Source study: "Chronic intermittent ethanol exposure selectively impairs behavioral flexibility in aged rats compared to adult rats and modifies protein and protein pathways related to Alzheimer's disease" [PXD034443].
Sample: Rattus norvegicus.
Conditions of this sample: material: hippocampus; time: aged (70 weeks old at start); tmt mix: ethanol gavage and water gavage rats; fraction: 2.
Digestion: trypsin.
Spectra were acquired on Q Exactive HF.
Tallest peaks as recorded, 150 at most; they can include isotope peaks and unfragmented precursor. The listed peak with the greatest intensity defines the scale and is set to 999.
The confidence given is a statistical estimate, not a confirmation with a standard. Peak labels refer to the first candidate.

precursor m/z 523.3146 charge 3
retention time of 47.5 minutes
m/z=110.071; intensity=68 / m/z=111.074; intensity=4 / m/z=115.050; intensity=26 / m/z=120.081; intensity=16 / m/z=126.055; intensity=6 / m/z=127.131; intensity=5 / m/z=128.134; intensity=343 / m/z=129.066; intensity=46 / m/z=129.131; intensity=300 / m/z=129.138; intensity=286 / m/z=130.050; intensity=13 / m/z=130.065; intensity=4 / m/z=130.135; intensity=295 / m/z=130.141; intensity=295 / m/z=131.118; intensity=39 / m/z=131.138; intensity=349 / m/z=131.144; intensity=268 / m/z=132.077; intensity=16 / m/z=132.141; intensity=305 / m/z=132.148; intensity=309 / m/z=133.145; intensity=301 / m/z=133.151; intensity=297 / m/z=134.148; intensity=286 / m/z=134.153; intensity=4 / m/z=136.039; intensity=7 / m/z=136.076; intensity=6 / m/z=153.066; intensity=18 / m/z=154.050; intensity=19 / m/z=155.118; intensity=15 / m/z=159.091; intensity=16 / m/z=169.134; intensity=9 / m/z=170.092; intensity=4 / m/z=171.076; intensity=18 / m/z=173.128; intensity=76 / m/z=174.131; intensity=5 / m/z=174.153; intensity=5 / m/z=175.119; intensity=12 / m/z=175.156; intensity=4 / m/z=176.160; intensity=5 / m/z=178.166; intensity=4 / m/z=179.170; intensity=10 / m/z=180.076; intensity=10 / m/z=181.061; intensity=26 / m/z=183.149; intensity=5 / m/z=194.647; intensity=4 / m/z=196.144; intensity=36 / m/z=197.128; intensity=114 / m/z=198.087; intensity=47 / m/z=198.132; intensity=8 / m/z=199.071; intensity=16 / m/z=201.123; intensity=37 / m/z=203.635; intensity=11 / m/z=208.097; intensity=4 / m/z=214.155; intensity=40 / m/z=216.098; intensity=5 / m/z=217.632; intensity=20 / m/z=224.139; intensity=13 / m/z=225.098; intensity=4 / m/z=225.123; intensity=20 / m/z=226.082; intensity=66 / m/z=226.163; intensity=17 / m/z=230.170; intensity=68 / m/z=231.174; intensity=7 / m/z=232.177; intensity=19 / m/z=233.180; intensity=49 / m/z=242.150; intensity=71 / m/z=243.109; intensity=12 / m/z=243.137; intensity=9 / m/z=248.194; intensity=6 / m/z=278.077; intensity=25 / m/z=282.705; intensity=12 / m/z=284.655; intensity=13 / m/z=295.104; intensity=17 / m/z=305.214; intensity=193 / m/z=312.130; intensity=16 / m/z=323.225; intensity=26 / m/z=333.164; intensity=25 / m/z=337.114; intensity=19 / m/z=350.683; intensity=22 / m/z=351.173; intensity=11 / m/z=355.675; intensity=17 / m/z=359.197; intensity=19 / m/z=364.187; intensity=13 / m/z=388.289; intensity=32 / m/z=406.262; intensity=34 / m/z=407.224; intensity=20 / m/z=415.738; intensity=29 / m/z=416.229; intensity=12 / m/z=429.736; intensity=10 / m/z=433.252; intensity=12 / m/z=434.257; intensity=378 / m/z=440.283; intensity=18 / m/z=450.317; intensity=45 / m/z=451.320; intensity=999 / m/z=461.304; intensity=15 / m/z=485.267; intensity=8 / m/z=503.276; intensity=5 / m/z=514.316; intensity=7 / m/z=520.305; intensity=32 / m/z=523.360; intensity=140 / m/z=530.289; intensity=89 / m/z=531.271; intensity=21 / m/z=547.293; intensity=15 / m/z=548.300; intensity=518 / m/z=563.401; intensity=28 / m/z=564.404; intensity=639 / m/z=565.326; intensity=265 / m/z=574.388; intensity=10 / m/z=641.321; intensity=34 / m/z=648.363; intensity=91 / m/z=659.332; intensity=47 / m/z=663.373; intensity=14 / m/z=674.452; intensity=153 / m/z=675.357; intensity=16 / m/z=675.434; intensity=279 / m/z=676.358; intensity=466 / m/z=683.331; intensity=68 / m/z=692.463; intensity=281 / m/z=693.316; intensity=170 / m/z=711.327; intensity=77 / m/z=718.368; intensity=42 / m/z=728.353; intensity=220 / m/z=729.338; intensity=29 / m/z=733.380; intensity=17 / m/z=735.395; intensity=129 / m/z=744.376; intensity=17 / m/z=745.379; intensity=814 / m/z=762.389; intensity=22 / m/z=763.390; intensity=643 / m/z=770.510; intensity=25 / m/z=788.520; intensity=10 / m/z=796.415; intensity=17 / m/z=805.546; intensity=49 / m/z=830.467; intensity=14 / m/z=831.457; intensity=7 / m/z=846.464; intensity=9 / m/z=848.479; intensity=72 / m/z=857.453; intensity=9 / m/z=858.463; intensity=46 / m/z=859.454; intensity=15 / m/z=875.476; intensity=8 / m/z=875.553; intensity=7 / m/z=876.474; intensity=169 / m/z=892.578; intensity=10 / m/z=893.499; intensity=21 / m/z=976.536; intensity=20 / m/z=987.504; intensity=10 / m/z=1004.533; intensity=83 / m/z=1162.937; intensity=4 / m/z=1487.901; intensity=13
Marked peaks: 127.131 reporter ion, 128.134 reporter ion, 129.131 reporter ion, 129.138 reporter ion, 130.135 reporter ion, 130.141 reporter ion, 131.138 reporter ion, 131.144 reporter ion, 132.141 reporter ion, 132.148 reporter ion, 133.145 reporter ion, 133.151 reporter ion, 134.148 reporter ion, 134.153 reporter ion, 173.128 internal-SL-CO, 174.131 internal-SL-CO isotope, 198.087 internal-QS-H2O, 201.123 internal-SL, 214.155 internal-LQ-CO, 216.098 internal-QS, 226.163 y1++, 242.150 internal-LQ, 243.109 internal-NQ, 282.705 y2++, 305.214 tag ion, 406.262 a1, 434.257 b1, 451.320 y1, 520.305 a2, 530.289 b2-H2O, 531.271 b2-NH3, 548.300 b2, 564.404 y2, 648.363 a3, 659.332 b3-NH3, 674.452 y3-H2O, 675.434 y3-NH3, 676.358 b3, 692.463 y3, 735.395 a4, 745.379 b4-H2O, 763.390 b4, 788.520 y4-NH3, 805.546 y4, 848.479 a5, 858.463 b5-H2O, 859.454 b5-NH3, 875.553 y5-NH3, 876.474 b5, 892.578 y5, 976.536 a6, 987.504 b6-NH3, 1004.533 b6
Rank 1: (tmtpro)-ENQSLQIK(tmtpro)
Estimated confidence: 0.99
Not ruled out: none
PTMs: a TMTpro tag on the N-terminus and a TMTpro tag on K8
Mass error: -0.4 ppm
Intensity explained: 79%
Backbone bonds with an ion: 7 of 7
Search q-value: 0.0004
Observed mass: 1566.922 Da